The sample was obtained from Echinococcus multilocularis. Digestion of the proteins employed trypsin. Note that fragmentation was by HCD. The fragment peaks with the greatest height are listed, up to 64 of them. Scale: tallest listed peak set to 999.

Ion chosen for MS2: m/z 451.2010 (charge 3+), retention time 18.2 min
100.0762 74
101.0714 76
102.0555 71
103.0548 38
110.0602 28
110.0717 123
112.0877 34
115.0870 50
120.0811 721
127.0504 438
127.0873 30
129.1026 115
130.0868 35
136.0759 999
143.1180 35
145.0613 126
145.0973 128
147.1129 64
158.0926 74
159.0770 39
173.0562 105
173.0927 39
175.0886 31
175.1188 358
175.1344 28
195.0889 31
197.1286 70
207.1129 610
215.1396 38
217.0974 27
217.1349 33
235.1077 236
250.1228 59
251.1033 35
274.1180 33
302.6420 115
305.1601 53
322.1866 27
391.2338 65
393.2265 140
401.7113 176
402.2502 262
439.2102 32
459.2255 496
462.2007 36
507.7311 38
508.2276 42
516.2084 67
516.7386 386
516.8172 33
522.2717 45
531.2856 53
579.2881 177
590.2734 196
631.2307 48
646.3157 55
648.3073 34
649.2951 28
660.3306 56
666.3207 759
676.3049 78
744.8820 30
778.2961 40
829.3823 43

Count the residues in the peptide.
12 residues long.

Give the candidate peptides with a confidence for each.
GDFDDREDGGIR - firm, 99%

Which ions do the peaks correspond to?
{"102.06": "immonium E", "112.09": "immonium R-NH3", "120.08": "immonium F", "145.06": "a_2", "158.09": "y_1-NH3", "173.06": "b_2", "175.12": "y_1", "401.71": "y_7^2", "402.25": "y_4", "459.23": "y_8^2", "507.73": "y_9-H2O^2", "508.23": "y_9-NH3^2", "516.21": "DDRE internal", "516.74": "y_9^2", "590.27": "y_10^2", "646.32": "y_6"}

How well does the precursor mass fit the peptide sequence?
Theory gives m/z 451.2006; the error is then +0.8 ppm.

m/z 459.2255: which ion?
Peak at m/z 459.2255, assigned y_8^2: the last 8 residues (DREDGGIR), charge 2+.

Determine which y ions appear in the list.
y1, y4, y6, y7, y8, y9 and y10.